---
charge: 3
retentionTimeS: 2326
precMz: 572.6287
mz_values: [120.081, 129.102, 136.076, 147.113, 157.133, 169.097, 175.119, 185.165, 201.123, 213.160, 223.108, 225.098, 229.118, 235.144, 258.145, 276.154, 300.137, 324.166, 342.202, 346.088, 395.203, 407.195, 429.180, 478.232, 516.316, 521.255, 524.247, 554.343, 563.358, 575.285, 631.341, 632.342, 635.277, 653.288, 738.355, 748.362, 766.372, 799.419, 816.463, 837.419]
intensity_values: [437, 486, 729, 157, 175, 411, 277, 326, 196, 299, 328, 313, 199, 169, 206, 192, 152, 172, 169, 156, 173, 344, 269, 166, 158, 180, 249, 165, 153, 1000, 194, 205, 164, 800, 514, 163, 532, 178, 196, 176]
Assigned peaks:
| m/z | ion |
|---|---|
| 129.102 | y1-H2O |
| 136.076 | imm Y |
| 147.113 | y1 |
| 169.097 | PA internal |
| 185.165 | LV-CO internal |
| 213.160 | LV internal |
| 225.098 | b2 |
| 258.145 | y2-H2O |
| 276.154 | y2 |
| 300.137 | PAM internal |
| 324.166 | b3 |
| 395.203 | b4 |
| 407.195 | y3 |
| 429.180 | PAME internal |
| 478.232 | y4 |
| 524.247 | b5 |
| 575.285 | y5 |
| 635.277 | b6-H2O |
| 653.288 | b6 |
| 738.355 | y6 |
| 748.362 | b7-H2O |
| 766.372 | b7 |
| 837.419 | y7 |
Potential peptides:
* HSVAEELLVYPAMEK (prob. 0.99)
Molecular formula: C77H122N18O24S
Calculated mass: 1714.8600 Da
Mass error: +2.5 ppm
Precursor neutral mass: 1714.864 Da
Stretches of unproven order: H1-S2

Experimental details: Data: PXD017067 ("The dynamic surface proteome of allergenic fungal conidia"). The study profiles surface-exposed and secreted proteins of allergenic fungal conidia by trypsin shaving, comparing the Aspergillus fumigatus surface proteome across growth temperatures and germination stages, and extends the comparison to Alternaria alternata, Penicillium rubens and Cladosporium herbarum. Experimental condition: organism: Alternaria alternata; material: resting conidia. enzyme=trypsin. Instrument used: Q Exactive.